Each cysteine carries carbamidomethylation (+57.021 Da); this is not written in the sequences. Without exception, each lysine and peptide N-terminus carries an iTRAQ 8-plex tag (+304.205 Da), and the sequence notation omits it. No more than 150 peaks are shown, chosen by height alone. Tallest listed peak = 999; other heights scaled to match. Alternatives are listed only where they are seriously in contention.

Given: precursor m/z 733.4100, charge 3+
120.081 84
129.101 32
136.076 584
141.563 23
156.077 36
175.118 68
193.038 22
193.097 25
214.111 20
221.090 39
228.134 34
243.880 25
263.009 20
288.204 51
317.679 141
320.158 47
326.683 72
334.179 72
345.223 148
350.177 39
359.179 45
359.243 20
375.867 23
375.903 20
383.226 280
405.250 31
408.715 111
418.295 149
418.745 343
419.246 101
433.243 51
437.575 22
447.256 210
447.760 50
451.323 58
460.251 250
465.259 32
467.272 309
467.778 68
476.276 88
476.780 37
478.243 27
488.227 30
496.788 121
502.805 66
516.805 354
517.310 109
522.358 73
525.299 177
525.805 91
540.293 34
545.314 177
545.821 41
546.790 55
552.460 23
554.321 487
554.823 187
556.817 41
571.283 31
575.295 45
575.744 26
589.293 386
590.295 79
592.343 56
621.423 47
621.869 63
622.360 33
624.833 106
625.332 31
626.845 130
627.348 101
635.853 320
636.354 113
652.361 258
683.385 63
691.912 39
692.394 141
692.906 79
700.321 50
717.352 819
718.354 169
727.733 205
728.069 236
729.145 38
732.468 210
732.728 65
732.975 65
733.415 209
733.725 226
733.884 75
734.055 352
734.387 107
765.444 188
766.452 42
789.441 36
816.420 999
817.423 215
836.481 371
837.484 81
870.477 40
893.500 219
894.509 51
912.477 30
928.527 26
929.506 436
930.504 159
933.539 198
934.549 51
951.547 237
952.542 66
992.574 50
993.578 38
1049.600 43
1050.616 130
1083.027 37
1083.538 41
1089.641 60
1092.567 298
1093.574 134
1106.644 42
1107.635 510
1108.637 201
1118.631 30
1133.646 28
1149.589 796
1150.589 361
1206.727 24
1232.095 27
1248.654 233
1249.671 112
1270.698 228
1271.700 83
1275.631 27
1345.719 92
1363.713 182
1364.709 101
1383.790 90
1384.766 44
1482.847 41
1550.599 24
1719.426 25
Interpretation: ISM(diox)LAVVGYLVQENGIR (85%); alternatively none of these (15%)
Modified residues: dioxidation on M3
Molecular formula: C90[13C]7H164N25[15N]O29S
Calculated monoisotopic mass: 2197.2083 Da
Precursor mass error: -0.1 ppm
Explained intensity: 19%
Bonds covered: 10 of 16
Observed mass: 2197.208 Da
Ion assignments: Y immonium at 136.076; y1 at 175.118; y2 at 288.204; int VGY at 320.158; y3 at 345.223; y6-NH3++ at 350.177; b1 at 418.295; int VGYL at 433.243; y5-NH3 at 571.283; precursor-NH3+++ at 727.733; precursor-NH3+++ 13C at 728.069; y8 at 928.527; b6-H2O at 933.539; b6-H2O 13C at 934.549; b6 at 951.547; b6 13C at 952.542; b7 at 1050.616; b8 at 1107.635; b8 13C at 1108.637; b9 at 1270.698; b9 13C at 1271.700; b10 at 1383.790; b11 at 1482.847

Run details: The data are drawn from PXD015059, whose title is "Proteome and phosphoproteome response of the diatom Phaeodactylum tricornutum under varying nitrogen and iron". Derived from Phaeodactylum tricornutum. Experimental condition: material: cells. Protease used: trypsin. Acquisition instrument: LTQ Orbitrap Velos.